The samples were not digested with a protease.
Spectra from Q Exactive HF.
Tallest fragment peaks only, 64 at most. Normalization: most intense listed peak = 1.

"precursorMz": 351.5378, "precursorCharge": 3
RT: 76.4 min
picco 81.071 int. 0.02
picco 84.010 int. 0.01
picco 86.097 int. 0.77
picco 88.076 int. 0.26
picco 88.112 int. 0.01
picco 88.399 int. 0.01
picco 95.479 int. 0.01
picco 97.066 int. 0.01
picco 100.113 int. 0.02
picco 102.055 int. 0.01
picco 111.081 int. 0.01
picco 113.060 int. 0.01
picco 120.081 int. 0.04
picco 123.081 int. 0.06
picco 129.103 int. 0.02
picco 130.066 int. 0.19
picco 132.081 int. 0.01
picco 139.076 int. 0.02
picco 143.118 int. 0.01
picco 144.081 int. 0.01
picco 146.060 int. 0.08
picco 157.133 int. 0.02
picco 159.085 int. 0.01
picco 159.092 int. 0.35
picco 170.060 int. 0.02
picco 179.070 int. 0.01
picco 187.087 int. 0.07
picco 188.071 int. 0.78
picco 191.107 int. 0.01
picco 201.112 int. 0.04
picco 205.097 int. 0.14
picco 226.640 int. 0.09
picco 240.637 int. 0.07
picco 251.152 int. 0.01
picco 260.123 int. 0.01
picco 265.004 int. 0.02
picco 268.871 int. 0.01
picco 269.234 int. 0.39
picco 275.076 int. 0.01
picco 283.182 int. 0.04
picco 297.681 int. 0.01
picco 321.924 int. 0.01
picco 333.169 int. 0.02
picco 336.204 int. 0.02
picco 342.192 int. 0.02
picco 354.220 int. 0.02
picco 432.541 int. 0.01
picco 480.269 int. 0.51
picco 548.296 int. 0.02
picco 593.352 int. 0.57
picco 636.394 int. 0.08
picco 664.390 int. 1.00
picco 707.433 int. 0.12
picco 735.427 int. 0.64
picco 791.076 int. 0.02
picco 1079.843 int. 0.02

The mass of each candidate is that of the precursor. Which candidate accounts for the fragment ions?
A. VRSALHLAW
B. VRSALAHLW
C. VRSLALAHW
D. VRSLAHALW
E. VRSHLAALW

The answer is E, VRSHLAALW. Matched b and y ions: 2 for A, 2 for B, 1 for C, 3 for D and 6 for E.

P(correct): 99%
Peak identities: 205.10: y(1) +W | 480.27: b(4) | 240.64: b(4)++ | 593.35: b(5) +L | 664.39: b(6) +A | 735.43: b(7) +A | 187.09: y(1)-H2O | 120.08: b(2)-NH3++ | 636.39: a(6) | 707.43: a(7) | 251.15: int. HL | 86.10: imm L/I | 159.09: imm W